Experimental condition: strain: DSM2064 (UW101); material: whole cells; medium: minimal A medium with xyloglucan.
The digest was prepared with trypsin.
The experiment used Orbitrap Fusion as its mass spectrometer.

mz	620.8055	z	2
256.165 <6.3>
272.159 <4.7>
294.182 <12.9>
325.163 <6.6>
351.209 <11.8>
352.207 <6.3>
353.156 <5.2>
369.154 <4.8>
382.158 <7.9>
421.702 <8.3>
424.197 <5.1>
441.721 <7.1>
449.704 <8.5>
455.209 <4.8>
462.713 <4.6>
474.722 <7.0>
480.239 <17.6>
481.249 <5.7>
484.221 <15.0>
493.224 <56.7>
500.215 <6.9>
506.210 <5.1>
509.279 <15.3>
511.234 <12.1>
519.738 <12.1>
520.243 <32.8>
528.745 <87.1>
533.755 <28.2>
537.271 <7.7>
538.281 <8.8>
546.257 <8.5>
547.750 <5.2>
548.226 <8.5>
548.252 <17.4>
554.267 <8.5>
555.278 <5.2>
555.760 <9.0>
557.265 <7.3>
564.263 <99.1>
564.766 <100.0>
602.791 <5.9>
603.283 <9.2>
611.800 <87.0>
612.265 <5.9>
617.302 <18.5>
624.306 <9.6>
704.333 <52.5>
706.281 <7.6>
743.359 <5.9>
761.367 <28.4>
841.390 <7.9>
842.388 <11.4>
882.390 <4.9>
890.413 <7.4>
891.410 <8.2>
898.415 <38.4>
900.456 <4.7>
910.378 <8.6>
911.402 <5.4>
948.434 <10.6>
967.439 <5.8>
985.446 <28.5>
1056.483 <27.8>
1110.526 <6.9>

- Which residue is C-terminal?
  Lysine (K)

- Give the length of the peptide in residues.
  12 residues in total.

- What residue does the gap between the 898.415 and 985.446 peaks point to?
  The gap is 87.031, which matches serine (S), residue mass 87.032.

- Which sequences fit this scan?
  LAASGHSHEGFK - confident, 99%

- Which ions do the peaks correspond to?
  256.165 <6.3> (b3)
272.159 <4.7> (unassigned)
294.182 <12.9> (y2)
325.163 <6.6> (unassigned)
351.209 <11.8> (unassigned)
352.207 <6.3> (unassigned)
353.156 <5.2> (int. ASGH)
369.154 <4.8> (unassigned)
382.158 <7.9> (unassigned)
421.702 <8.3> (unassigned)
424.197 <5.1> (unassigned)
441.721 <7.1> (unassigned)
449.704 <8.5> (y8 2+)
455.209 <4.8> (unassigned)
462.713 <4.6> (unassigned)
474.722 <7.0> (unassigned)
480.239 <17.6> (y4)
481.249 <5.7> (unassigned)
484.221 <15.0> (y9-H2O 2+)
493.224 <56.7> (y9 2+)
500.215 <6.9> (unassigned)
506.210 <5.1> (unassigned)
509.279 <15.3> (a6)
511.234 <12.1> (unassigned)
519.738 <12.1> (y10-H2O 2+)
520.243 <32.8> (unassigned)
528.745 <87.1> (y10 2+)
533.755 <28.2> (unassigned)
537.271 <7.7> (b6)
538.281 <8.8> (unassigned)
546.257 <8.5> (unassigned)
547.750 <5.2> (b11 2+)
548.226 <8.5> (unassigned)
548.252 <17.4> (unassigned)
554.267 <8.5> (unassigned)
555.278 <5.2> (unassigned)
555.760 <9.0> (unassigned)
557.265 <7.3> (unassigned)
564.263 <99.1> (y11 2+)
564.766 <100.0> (y11 2+ isotope)
602.791 <5.9> (unassigned)
603.283 <9.2> (unassigned)
611.800 <87.0> (parent-H2O 2+)
612.265 <5.9> (unassigned)
617.302 <18.5> (y5)
624.306 <9.6> (b7)
704.333 <52.5> (y6)
706.281 <7.6> (unassigned)
743.359 <5.9> (b8-H2O)
761.367 <28.4> (b8)
841.390 <7.9> (y7)
842.388 <11.4> (unassigned)
882.390 <4.9> (unassigned)
890.413 <7.4> (b9)
891.410 <8.2> (b9 isotope)
898.415 <38.4> (y8)
900.456 <4.7> (unassigned)
910.378 <8.6> (unassigned)
911.402 <5.4> (unassigned)
948.434 <10.6> (unassigned)
967.439 <5.8> (y9-H2O)
985.446 <28.5> (y9)
1056.483 <27.8> (y10)
1110.526 <6.9> (unassigned)

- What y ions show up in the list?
  y2, y4, y5, y6, y7, y8, y9, y10 and y11.